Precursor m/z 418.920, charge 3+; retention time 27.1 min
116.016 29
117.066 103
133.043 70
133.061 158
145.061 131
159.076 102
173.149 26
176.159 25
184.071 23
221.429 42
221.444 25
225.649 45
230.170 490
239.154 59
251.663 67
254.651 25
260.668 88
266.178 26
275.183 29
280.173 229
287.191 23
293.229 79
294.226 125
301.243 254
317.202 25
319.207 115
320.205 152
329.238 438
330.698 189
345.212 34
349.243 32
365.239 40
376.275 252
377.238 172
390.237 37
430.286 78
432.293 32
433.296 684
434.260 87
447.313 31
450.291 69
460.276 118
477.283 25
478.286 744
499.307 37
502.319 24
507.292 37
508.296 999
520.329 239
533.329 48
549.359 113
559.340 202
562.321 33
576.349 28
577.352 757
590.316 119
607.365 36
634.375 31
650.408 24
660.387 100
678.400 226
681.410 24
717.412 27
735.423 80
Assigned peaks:
int GS-CO: 117.066
int GS: 145.061
int TG: 159.076
whole tag: 230.170
y3-H2O++: 251.663
y3++: 260.668
y4-H2O++: 280.173
y5-H2O++: 330.698
a1: 349.243
y1: 376.275
b1: 377.238
y2: 433.296
a2: 450.291
b2-H2O: 460.276
b2: 478.286
y3-H2O: 502.319
y3: 520.329
a3: 549.359
b3-H2O: 559.340
b3: 577.352
a4: 650.408
b4-H2O: 660.387
b4: 678.400
b5-H2O: 717.412
b5: 735.423
Interpretation: (tmt)-FTVTGSGK(tmt)
Match probability: 99%
Alternatives: none
Monoisotopic mass: 1253.7385 Da; Share of listed intensity explained: 60%; Backbone bonds with an ion: 7 of 7; From protein: Large ribosomal subunit protein bL35 (rpmI, A0A6P1ZNS5); Protein's organism: Oceanidesulfovibrio marinus

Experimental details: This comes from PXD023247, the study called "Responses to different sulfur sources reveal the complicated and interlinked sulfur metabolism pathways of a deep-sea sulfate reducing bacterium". Organism(s): Oceanidesulfovibrio marinus. Peptides were generated by digestion with trypsin. Mass spectrometer: Q Exactive Plus. Fragmentation method: HCD.